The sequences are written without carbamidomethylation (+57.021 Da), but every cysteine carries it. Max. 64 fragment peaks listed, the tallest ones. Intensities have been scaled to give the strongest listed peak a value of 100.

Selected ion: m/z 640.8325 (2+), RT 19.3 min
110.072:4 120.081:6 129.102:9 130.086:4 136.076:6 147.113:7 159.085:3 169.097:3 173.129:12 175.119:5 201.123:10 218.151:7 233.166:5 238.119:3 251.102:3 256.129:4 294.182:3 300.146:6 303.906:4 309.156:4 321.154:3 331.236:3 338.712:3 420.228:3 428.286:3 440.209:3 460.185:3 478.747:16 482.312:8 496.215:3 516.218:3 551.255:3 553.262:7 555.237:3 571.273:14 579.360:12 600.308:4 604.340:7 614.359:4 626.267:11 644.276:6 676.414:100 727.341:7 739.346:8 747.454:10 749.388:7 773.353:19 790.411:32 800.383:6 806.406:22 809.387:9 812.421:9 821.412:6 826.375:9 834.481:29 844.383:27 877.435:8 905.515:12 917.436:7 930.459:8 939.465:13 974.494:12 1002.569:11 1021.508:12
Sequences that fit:
* DYPASAPPPPLR | 99%
PTMs: none
Chemical formula: C59H89N15O17
Intensity explained: 34%
Cleavages seen: 8 of 11
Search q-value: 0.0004
Protein match: 2-hydroxyacyl-CoA lyase (PPAR00522_LOCUS4800, A0A7S0UUS4)
Location: 275-286
Residues the ladder does not order: D1-Y2, P9-L11
Labelled peaks: 175.119 [y1]; 482.312 [y4]; 579.360 [y5]; 676.414 [y6]; 338.712 [y6^2]; 747.454 [y7]; 834.481 [y8]; 905.515 [y9]; 1002.569 [y10]; 516.218 [b5-H2O]; 251.102 [a2]; 238.119 [int(PAS-H2O)]; 256.129 [int(PAS)]; 136.076 [Y immonium]

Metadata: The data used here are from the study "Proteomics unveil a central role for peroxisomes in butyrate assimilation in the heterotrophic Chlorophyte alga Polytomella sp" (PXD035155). Organism: Polytomella sp. SAG 198.80. Sample details: strain: SAG 198.80; material: cells; medium: HBP medium with butyrate (1 gC/L); time: exponential growth phase. Peptides were generated by digestion with trypsin. The mass spectrometer was Q Exactive HF.